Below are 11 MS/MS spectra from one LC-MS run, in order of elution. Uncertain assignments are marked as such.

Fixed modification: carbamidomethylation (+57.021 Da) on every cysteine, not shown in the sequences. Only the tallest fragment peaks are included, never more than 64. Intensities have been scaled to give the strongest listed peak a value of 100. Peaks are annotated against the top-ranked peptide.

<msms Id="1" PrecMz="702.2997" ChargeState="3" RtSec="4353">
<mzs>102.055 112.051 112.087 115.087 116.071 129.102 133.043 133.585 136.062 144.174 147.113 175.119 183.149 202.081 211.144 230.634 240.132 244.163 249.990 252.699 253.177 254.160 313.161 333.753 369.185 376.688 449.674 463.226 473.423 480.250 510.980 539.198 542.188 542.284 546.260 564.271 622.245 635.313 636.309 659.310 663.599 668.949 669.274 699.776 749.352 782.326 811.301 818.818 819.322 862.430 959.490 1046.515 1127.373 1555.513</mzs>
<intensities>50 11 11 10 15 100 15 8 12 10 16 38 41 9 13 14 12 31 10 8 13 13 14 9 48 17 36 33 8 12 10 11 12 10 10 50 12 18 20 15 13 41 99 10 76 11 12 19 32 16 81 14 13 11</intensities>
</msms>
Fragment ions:
175.12 y1 +R
463.23 y5
564.27 y6 +T
635.31 y7 +A
749.35 y8 +N
862.43 y9 +L
959.49 y10 +P
480.25 y10^2
1046.52 y11 +S
539.20 b5
811.30 b8 +TGN
449.67 b9^2 +S
546.26 y6-H2O
313.16 b3-H3PO4
622.25 b6-H2O
669.27 b13-H2O^2
183.15 internal PL-CO
202.08 internal NS
211.14 internal PL
112.09 imm R-NH3
133.04 imm C(cam)
Interpretation: RS[Phospho]SGATGNSCSPLNATSGSGR picked at isotope +1, probability 50% or RSS[Phospho]GATGNSCSPLNATSGSGR picked at isotope +1, probability 45%
Species: Homo sapiens

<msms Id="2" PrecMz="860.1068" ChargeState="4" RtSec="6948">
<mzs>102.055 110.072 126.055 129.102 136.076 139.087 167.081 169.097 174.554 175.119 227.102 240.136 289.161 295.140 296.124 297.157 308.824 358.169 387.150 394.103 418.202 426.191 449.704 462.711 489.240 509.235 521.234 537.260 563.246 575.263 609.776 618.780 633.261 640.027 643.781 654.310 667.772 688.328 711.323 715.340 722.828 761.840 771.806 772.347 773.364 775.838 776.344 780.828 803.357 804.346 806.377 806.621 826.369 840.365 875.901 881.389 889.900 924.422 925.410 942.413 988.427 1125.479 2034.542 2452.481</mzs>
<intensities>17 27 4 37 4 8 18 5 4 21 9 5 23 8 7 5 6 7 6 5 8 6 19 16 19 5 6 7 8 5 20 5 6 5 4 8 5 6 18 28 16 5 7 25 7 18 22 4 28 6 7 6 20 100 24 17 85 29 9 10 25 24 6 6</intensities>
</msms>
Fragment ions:
175.12 y1 +R
289.16 y2 +N
418.20 y3 +E
489.24 y4 +A
715.34 y6 +PE
358.17 y6^2
772.35 y7 +G
633.26 y11^2
688.33 b6
803.36 b7 +D
988.43 b9 +GQ
1125.48 b10 +H
563.25 b10^2
711.32 b13^2 +PAQ
775.84 b14^2 +E
840.37 b15^2 +E
889.90 b16^2 +V
942.41 y9-H3PO4
667.77 y12-H3PO4^2
780.83 y14-H3PO4^2
881.39 b16-NH3^2
169.10 internal PA
227.10 internal PE
297.16 internal PAQ
387.15 internal QEE
394.10 internal PES[Phospho]
654.31 internal PAQEEV
102.06 imm E
110.07 imm H
776.34 b14^2 isotope
Interpretation: RSSEEVDGQHPAQEEVPES[Phospho]PQTS[Phospho]GPEAENR picked at isotope +1, probability 65% or RSSEEVDGQHPAQEEVPES[Phospho]PQT[Phospho]SGPEAENR picked at isotope +1, probability 35%
Species: Homo sapiens

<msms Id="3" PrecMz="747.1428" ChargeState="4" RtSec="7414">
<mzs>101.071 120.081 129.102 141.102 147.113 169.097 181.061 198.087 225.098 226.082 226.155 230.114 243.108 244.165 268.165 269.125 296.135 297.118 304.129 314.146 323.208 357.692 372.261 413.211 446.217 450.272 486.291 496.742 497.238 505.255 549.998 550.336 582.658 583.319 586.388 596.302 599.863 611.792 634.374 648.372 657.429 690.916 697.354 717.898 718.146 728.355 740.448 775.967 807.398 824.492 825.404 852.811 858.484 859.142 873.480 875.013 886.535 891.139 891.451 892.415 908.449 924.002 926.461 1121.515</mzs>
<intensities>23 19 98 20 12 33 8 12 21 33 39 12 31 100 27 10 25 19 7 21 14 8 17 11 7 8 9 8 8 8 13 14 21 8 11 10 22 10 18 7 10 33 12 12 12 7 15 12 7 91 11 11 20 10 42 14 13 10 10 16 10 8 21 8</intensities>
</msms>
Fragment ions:
147.11 y1 +K
244.17 y2 +P
372.26 y3 +K
586.39 y5 +TL
657.43 y6 +A
886.54 y8 +TQ
599.86 y11^2 +PSK
873.48 y16^2
582.66 y16^3
924.00 y17^2 +T
891.14 y25^3
243.11 b2 +QN
314.15 b3 +A
129.10 y1-H2O
226.16 y2-H2O
634.37 y12-H3PO4^2
690.92 y13-H3PO4^2
740.45 y14-H3PO4^2
775.97 y15-H3PO4^2
824.49 y16-H3PO4^2
875.01 y17-H3PO4^2
225.10 b2-H2O
226.08 b2-NH3
296.14 b3-H2O
297.12 b3-NH3
892.42 b9-NH3
446.22 b9-H2O^2
496.74 b10-H2O^2
497.24 b10-NH3^2
1121.52 b11-NH3
611.79 b12-NH3^2
101.07 a1
141.10 internal AP-CO
169.10 internal AP
230.11 internal TQ
268.17 internal PAV
323.21 internal PPK
596.30 internal PPKGTD
Interpretation: QNAPPKGTDTQTPAVLS[Phospho]PSKTQATLKPK picked at isotope +1, probability 98%
Modified residues: phosphorylation on S17; Monoisotopic mass: 2983.5380 Da; Share of listed intensity explained: 77%; Species: Homo sapiens

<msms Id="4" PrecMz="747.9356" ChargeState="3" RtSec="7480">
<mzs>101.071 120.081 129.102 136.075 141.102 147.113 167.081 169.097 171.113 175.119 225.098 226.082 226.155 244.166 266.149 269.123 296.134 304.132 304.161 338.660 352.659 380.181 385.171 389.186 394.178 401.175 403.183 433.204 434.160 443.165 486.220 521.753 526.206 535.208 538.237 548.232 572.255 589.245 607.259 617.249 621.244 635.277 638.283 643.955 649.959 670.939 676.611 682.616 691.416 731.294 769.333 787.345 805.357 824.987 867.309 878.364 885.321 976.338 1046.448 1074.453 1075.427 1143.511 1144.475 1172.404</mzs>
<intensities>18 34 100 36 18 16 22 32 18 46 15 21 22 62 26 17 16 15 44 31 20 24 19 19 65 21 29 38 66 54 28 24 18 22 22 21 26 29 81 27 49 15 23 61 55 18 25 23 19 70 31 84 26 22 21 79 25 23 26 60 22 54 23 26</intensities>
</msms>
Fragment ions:
175.12 y1 +R
304.16 y2 +E
433.20 y3 +E
548.23 y4 +D
976.34 y7 +FNS[Phospho]
401.18 b3 +ERD
538.24 b4 +H
617.25 y5-H3PO4
731.29 y6-H3PO4
878.36 y7-H3PO4
621.24 y10-H3PO4^2
269.12 b2-NH3
607.26 b5-H3PO4
304.13 b5-H3PO4^2
352.66 b6-H3PO4^2
805.36 b7-H3PO4
885.32 b7-H2O
403.18 b7-H3PO4^2
443.17 b7-H2O^2
535.21 b9-H3PO4^2
120.08 imm F
Interpretation: ERDHS[Phospho]PTPS[Phospho]VFNS[Phospho]DEER, probability 90% or ERDHS[Phospho]PT[Phospho]PSVFNS[Phospho]DEER, probability 5%
Modified residues: phosphorylation on S5, phosphorylation on S9 and phosphorylation on S13; Monoisotopic mass: 2240.7814 Da; Error: +1.6 ppm; Share of listed intensity explained: 36%; Species: Homo sapiens

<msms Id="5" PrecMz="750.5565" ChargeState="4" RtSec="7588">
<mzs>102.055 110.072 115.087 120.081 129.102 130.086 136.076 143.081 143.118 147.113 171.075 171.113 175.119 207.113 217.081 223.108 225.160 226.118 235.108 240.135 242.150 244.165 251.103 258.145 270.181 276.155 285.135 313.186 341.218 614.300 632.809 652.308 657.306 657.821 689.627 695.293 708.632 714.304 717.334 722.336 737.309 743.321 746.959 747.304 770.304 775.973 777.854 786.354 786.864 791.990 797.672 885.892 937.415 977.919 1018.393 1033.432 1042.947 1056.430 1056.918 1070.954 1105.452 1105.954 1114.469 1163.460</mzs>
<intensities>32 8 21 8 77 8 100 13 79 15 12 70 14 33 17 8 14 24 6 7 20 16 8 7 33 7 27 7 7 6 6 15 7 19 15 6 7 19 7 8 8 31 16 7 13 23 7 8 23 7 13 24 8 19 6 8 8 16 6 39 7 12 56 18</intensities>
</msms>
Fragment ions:
147.11 y1 +K
276.16 y2 +E
657.82 y11^2
786.86 y13^2 +EE
171.11 b2 +GL
270.18 b3 +V
341.22 b4 +A
129.10 y1-H2O
130.09 y1-NH3
258.15 y2-H2O
777.85 y13-H2O^2
885.89 y15-H3PO4^2
1163.46 y20-H3PO4^2
1105.95 b21-H3PO4^2
143.12 a2
242.15 internal VAA
102.06 imm E
136.08 imm Y
Interpretation: GLVAAYS[Phospho]GESDS[Phospho]EEEQERGGPEREEK picked at isotope +1, probability 45% or GLVAAYSGES[Phospho]DS[Phospho]EEEQERGGPEREEK picked at isotope +1, probability 30% or GLVAAYS[Phospho]GES[Phospho]DSEEEQERGGPEREEK picked at isotope +1, probability 10%
Species: Homo sapiens

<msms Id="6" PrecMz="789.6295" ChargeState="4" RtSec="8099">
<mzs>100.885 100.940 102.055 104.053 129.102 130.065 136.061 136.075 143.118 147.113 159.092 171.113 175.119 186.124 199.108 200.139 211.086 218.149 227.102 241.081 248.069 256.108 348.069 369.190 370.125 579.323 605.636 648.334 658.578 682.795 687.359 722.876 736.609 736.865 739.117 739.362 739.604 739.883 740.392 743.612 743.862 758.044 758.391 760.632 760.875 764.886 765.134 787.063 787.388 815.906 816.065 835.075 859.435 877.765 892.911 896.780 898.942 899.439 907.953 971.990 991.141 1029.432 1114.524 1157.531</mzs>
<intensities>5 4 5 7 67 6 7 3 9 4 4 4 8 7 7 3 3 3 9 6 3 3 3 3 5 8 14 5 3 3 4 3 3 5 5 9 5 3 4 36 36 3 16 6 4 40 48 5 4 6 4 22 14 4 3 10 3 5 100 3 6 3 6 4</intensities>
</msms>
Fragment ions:
175.12 y1 +R
579.32 y11^2
687.36 y13^2 +SE
722.88 y14^2 +A
758.39 y15^2 +A
815.91 y16^2 +D
859.44 y17^2 +S
907.95 y18^2 +P
605.64 y18^3
971.99 y19^2 +K
648.33 y19^3
758.04 y24^3
787.06 y25^3 +S
816.07 y26^3 +S
835.08 y27^3 +G
877.77 y28^3 +K
896.78 y29^3 +G
898.94 y18-H2O^2
369.19 b3-H3PO4
899.44 b10-H3PO4
1114.52 b13-H3PO4
764.89 parent-H3PO4^4
186.12 internal GK
200.14 internal AK
102.06 imm E
159.09 imm W
765.13 parent-H3PO4^4 isotope
Interpretation: LS[Phospho]WGKGSSGGSGAKPSDAASEAARPATSTLNR picked at isotope +1, probability 40% or LSWGKGS[Phospho]SGGSGAKPSDAASEAARPATSTLNR picked at isotope +1, probability 30% or LSWGKGSS[Phospho]GGSGAKPSDAASEAARPATSTLNR picked at isotope +1, probability 20% or LSWGKGSSGGS[Phospho]GAKPSDAASEAARPATSTLNR picked at isotope +1, probability 5%
Species: Homo sapiens

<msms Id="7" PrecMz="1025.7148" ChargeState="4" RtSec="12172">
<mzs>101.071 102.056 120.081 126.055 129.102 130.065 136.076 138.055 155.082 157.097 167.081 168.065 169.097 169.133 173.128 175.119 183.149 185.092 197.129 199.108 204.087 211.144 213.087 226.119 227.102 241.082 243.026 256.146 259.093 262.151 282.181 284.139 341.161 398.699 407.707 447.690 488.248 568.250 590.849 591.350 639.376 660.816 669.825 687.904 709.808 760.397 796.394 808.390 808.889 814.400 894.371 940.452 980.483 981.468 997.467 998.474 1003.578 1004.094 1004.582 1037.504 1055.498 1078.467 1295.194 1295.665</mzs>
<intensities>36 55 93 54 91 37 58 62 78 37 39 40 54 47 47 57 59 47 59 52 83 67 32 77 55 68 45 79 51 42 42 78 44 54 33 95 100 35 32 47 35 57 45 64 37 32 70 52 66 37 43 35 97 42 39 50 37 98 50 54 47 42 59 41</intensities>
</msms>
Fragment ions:
175.12 y1 +R
262.15 y2 +S
488.25 y4 +PE
894.37 y8
447.69 y8^2
1078.47 y10 +PS
709.81 y13^2 +PWG
940.45 b8
997.47 b9 +G
796.39 y8-H3PO4
398.70 y8-H3PO4^2
980.48 y10-H3PO4
1037.50 y11-H3PO4
660.82 y13-H3PO4^2
101.07 a1
341.16 internal PWG
102.06 imm E
120.08 imm F
998.47 b9 isotope
Interpretation: QSHFPETLGPPSASS[Phospho]PESPVLAASPEPWGPSPAAS[Phospho]PESR picked at isotope +1, probability 20% or QSHFPETLGPPSASSPES[Phospho]PVLAASPEPWGPSPAAS[Phospho]PESR picked at isotope +1, probability 15% or QSHFPETLGPPSASSPESPVLAAS[Phospho]PEPWGPSPAAS[Phospho]PESR picked at isotope +1, probability 15% or something else, probability 50%

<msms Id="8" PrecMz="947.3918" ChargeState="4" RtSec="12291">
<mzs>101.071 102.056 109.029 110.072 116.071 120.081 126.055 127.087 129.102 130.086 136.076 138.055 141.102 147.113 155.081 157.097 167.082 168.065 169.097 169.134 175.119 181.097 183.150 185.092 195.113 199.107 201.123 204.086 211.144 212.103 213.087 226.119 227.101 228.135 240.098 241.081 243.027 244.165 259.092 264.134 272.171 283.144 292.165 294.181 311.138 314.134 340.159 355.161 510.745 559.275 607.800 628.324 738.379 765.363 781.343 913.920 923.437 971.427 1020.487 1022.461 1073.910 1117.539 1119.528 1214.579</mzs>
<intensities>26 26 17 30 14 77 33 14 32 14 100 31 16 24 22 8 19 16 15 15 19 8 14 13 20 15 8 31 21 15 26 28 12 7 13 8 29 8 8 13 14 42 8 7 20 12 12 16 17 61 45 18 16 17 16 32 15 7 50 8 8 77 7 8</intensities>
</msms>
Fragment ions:
147.11 y1 +K
765.36 y6
923.44 y8 +SA
1020.49 y9 +P
510.75 y9^2
1117.54 y10 +P
559.28 y10^2
1214.58 y11 +P
607.80 y11^2
311.14 b2 +FY
129.10 y1-H2O
130.09 y1-NH3
283.14 a2
127.09 internal GP-CO
155.08 internal GP
157.10 internal PS-CO
167.08 internal PS-H2O
185.09 internal PS
195.11 internal PP
213.09 internal PD
228.14 internal NL
292.17 internal PPP
314.13 internal PDT
101.07 imm Q
102.06 imm E
120.08 imm F
136.08 imm Y
Interpretation: FYPDTS[Phospho]FQEDEDYRDFEYSGPPPSAMMNLEK picked at isotope +1, probability 30% or FYPDT[Phospho]SFQEDEDYRDFEYSGPPPSAMMNLEK picked at isotope +1, probability 15% or FYPDTSFQEDEDYRDFEY[Phospho]SGPPPSAMMNLEK picked at isotope +1, probability 5% or FYPDTSFQEDEDYRDFEYS[Phospho]GPPPSAMMNLEK picked at isotope +1, probability 5% or something else, probability 45%

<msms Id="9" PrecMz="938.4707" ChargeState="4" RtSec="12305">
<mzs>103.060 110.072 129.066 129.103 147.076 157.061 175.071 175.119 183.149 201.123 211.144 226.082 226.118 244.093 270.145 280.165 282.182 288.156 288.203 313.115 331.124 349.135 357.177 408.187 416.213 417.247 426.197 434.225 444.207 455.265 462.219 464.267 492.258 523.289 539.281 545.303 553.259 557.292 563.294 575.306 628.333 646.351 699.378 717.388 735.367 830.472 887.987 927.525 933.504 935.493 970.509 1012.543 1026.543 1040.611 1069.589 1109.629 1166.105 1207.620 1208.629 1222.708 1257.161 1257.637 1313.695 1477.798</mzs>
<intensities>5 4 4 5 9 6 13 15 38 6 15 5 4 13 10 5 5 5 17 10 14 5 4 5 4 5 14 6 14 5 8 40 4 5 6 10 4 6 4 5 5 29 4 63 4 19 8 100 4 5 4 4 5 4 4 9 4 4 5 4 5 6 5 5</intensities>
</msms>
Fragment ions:
175.12 y1 +R
288.20 y2 +L
417.25 y3 +E
545.30 y4 +Q
717.39 y6 +AT
830.47 y7 +I
927.53 y8 +P
464.27 y8^2
1040.61 y9 +L
175.07 b2 +SS
349.14 b4 +SS
462.22 b5 +L
575.31 b6 +L
699.38 y6-H2O
455.27 y8-H2O^2
1109.63 y10-H3PO4
1222.71 y11-H3PO4
1257.64 y23-H2O^2
157.06 b2-H2O
244.09 b3-H2O
331.12 b4-H2O
444.21 b5-H2O
557.29 b6-H2O
628.33 b7-H2O
1166.11 b24-H3PO4^2
147.08 a2
434.23 a5
183.15 internal LP-CO
201.12 internal SL
211.14 internal LP
270.15 internal SSL-H2O
282.18 internal PIA
288.16 internal SSL
492.26 internal PGHIS
110.07 imm H
Interpretation: SSSSLLAS[Phospho]PGHISVKEPTPSIASDIS[Phospho]LPIATQELR picked at isotope +2, probability 40% or SSSSLLASPGHISVKEPT[Phospho]PSIASDIS[Phospho]LPIATQELR picked at isotope +2, probability 20% or SSSSLLASPGHIS[Phospho]VKEPTPSIASDIS[Phospho]LPIATQELR picked at isotope +2, probability 10% or SSSSLLASPGHISVKEPTPS[Phospho]IASDIS[Phospho]LPIATQELR picked at isotope +2, probability 10% or something else, probability 20%

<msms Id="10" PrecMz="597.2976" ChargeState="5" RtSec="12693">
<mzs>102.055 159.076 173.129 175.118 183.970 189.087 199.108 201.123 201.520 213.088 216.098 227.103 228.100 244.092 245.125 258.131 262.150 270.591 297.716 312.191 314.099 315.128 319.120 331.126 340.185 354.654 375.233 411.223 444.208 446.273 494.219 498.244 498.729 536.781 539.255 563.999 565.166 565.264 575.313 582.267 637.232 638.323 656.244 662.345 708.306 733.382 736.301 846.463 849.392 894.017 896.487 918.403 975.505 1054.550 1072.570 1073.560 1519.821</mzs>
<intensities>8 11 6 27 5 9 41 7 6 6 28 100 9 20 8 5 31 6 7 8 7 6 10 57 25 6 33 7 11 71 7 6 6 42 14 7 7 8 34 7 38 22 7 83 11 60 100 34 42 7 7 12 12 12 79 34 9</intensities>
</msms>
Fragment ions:
175.12 y1 +R
262.15 y2 +S
375.23 y3 +L
446.27 y4 +A
575.31 y5 +E
662.35 y6 +S
733.38 y7 +A
846.46 y8 +I
975.51 y9 +E
1072.57 y10 +P
536.78 y10^2
637.23 b5
319.12 b5^2
736.30 b6 +V
849.39 b7 +I
245.13 y2-NH3
1054.55 y10-H2O
539.26 b5-H3PO4
638.32 b6-H3PO4
918.40 b8-H2O
708.31 a6
159.08 internal SA
173.13 internal IS-CO
189.09 internal ST
199.11 internal PE-CO
201.12 internal IS
213.09 internal PD
216.10 internal SQ
227.10 internal PE
244.09 internal QD
331.13 internal SQD
340.19 internal IPE
411.22 internal PEIA
444.21 internal LSQD
102.06 imm E
Interpretation: TRS[Phospho]PDVISSASTALSQDIPEIASEALSR picked at isotope +1, probability 85% or something else, probability 15%
Modified residues: phosphorylation on S3; Monoisotopic mass: 2980.4390 Da; Share of listed intensity explained: 86%; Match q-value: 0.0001; Species: Homo sapiens

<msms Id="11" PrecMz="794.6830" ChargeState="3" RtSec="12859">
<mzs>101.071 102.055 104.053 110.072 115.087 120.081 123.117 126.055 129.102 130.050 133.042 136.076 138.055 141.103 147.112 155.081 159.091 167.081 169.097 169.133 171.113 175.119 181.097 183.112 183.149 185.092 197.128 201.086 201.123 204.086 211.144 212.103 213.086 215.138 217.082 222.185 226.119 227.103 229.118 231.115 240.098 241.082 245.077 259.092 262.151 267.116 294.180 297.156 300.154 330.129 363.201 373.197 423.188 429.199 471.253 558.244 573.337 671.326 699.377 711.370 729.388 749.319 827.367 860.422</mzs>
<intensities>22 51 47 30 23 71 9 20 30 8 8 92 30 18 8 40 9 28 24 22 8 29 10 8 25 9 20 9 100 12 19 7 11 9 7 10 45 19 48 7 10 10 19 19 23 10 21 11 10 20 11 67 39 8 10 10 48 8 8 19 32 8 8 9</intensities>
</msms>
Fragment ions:
175.12 y1 +R
262.15 y2 +S
363.20 y3 +T
573.34 y5 +PL
827.37 y7 +SS[Phospho]
229.12 b2 +DL
300.15 b3 +A
429.20 b4 +E
558.24 b5 +E
671.33 b6 +I
729.39 y7-H3PO4
860.42 y8-H3PO4
201.12 a2
330.13 internal AEE
102.06 imm E
104.05 imm M
136.08 imm Y
Interpretation: DLAEEIVMYMNNMSS[Phospho]PLTSR picked at isotope +1, probability 60% or DLAEEIVMYMNNMS[Phospho]SPLTSR picked at isotope +1, probability 35%
Species: Homo sapiens

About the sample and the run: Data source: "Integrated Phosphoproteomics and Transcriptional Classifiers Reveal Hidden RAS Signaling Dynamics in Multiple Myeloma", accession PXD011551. The sample is from Homo sapiens. The digesting enzyme was trypsin. Which instrument and fragmentation? Q Exactive Plus and HCD.